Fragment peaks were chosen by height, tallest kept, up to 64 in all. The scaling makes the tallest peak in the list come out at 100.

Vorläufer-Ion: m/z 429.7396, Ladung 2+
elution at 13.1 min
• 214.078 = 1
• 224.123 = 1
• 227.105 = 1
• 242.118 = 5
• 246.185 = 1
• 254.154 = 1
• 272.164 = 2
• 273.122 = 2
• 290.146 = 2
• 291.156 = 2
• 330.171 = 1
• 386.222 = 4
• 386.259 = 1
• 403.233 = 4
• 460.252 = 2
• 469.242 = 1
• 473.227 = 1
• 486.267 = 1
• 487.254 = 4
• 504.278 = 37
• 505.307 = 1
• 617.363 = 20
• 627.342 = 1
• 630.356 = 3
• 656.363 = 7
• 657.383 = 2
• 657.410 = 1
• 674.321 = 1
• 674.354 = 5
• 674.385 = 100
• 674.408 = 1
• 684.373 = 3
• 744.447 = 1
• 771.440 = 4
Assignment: SPGITLDR, 99%
PTMs: none
Precursor error: +4.6 ppm
Intensity explained: 81%
Backbone bonds with an ion: 6 of 7
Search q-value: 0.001
Precursor neutral mass: 857.465 Da
Ions assigned:
  290.15 y2 +DR
  403.23 y3 +L
  504.28 y4 +T
  617.36 y5 +I
  674.39 y6 +G
  771.44 y7 +P
  386.22 y7++
  242.12 b3 +SPG
  273.12 y2-NH3
  486.27 y4-H2O
  487.25 y4-NH3
  272.16 internal GIT

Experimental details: Protease: trypsin. The instrument used was timsTOF Pro.